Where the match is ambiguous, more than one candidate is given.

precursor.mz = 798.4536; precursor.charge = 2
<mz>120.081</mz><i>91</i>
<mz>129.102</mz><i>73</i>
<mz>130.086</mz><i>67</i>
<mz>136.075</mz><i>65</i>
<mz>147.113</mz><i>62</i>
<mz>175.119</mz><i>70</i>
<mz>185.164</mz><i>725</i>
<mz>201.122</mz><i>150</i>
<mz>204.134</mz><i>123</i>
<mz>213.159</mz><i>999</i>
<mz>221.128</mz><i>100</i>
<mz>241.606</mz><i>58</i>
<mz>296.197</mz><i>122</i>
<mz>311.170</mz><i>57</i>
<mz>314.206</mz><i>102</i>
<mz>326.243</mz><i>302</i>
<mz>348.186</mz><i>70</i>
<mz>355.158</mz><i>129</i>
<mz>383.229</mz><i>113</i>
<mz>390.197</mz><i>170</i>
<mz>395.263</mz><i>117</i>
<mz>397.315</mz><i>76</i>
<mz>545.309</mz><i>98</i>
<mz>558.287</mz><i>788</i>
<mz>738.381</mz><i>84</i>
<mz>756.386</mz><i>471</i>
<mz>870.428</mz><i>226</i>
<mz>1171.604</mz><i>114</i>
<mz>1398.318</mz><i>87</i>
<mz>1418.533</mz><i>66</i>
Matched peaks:
- y1 +K, 147.113
- y2 +G, 204.134
- y4 +GE, 390.197
- y6 +PA, 558.287
- y8 +PT, 756.386
- y9 +N, 870.428
- b2 +LV, 213.159
- b3 +L, 326.243
- y1-H2O, 129.102
- y1-NH3, 130.086
- y8-H2O, 738.381
- a2, 185.164
- int VT, 201.122
- int LVT-H2O, 296.197
- int LVT, 314.206
- int PAGE, 355.158
Call: LVLVTSINPTPAGEGK
Estimated confidence: firm
Other candidates: none
Mass error: -0.2 ppm; Intensity explained: 80%; Cleavages seen: 8 of 15; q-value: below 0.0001; Taxon: Proteus mirabilis; Observed mass: 1594.893 Da

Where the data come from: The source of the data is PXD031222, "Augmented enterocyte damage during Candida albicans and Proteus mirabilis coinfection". The study covers Candida albicans and Proteus mirabilis HI4320. Recorded for this sample: strain: HI4320; medium: KBM cell culture medium; treatment: none (unconditioned medium); time: 5 h. The digest was prepared with trypsin. Acquisition instrument: Q Exactive HF.